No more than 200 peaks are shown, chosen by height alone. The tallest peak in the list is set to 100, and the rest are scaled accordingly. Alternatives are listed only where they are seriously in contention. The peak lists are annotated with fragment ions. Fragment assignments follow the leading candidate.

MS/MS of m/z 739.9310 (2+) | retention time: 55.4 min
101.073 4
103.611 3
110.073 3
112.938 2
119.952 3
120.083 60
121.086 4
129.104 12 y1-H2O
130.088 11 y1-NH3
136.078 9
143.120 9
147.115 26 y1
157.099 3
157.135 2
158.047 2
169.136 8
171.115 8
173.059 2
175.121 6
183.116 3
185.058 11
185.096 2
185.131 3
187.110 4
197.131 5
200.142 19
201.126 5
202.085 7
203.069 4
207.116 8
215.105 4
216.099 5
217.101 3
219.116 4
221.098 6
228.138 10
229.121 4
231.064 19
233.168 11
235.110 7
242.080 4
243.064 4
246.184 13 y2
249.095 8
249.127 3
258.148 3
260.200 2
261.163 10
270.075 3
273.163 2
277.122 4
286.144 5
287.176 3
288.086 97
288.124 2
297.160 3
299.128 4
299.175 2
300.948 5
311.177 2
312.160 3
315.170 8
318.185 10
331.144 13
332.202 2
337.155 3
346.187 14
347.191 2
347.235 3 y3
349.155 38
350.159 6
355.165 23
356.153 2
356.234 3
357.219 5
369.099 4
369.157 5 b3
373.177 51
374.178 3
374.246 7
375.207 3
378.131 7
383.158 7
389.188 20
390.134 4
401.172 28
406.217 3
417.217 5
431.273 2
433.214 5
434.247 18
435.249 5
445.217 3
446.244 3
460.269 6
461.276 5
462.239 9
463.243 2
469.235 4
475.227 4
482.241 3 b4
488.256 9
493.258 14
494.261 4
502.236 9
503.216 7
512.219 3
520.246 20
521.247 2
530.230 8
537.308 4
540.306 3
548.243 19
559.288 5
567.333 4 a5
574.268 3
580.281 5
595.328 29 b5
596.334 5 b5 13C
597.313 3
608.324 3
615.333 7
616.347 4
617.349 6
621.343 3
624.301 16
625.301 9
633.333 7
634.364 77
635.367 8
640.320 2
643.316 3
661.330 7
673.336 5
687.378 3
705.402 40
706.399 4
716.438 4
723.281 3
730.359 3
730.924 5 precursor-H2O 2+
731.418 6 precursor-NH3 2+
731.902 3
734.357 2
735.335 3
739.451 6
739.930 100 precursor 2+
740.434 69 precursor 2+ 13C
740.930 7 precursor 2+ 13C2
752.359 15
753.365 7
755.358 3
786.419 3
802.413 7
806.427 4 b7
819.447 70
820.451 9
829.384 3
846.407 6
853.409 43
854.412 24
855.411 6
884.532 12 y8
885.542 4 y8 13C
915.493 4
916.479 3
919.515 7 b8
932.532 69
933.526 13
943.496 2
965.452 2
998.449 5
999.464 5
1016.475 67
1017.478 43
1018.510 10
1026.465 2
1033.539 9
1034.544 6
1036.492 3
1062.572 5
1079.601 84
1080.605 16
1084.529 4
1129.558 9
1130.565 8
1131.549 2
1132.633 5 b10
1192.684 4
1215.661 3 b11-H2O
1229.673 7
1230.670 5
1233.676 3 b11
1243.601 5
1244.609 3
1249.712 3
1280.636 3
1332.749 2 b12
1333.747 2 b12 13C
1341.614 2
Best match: RN(-17.03)DLIPNLVNTVK - 35%

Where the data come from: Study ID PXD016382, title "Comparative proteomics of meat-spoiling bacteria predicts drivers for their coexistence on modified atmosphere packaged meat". Sample details: material: bacterial cells; medium: meat simulation medium; time: exponential growth phase. Proteolytic enzyme: trypsin. Instrument: Q Exactive HF-X, HCD.